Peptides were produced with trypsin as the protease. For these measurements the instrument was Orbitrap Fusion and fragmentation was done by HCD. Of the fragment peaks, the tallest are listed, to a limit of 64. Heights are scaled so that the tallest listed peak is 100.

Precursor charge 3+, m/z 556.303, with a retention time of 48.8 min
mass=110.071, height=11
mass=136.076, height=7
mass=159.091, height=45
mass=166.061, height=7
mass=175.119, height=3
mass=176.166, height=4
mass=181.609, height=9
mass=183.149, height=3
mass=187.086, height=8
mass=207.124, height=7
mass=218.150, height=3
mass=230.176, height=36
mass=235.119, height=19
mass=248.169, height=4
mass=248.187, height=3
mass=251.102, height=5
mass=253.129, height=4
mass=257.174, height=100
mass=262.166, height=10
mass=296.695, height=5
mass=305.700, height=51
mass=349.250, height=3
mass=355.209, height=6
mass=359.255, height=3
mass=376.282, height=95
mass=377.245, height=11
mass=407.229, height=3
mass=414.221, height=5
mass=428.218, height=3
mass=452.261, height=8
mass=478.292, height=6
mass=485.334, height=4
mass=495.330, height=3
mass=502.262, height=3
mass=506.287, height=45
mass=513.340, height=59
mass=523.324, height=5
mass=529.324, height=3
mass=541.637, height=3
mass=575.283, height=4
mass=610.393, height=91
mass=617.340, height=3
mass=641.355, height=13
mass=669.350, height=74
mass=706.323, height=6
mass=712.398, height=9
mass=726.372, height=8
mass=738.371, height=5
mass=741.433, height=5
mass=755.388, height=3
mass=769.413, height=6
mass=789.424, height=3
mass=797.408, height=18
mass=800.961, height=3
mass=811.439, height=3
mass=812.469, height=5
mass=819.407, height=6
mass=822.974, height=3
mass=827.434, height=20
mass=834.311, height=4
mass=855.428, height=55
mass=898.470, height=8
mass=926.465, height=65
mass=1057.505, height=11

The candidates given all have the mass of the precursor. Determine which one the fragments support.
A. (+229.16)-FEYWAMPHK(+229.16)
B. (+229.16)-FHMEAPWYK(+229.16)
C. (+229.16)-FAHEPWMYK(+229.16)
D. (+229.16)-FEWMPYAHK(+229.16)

A ((+229.16)-FEYWAMPHK(+229.16)). b and y ions matched in the spectrum: 13 for A, 2 for B, 3 for C and 5 for D.

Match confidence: 99%
What each peak is:
110.071: Imm-H
136.076: Imm-Y
159.091: Imm-W
207.124: int. PH-CO
235.119: int. PH
257.174: y2++
305.700: y3++
349.250: a1
359.255: y1-NH3
376.282: y1
377.245: b1
478.292: a2
495.330: y2-H2O
506.287: b2
513.340: y2
610.393: y3
641.355: a3
669.350: b3
741.433: y4
812.469: y5
827.434: a4
855.428: b4
898.470: a5
926.465: b5
1057.505: b6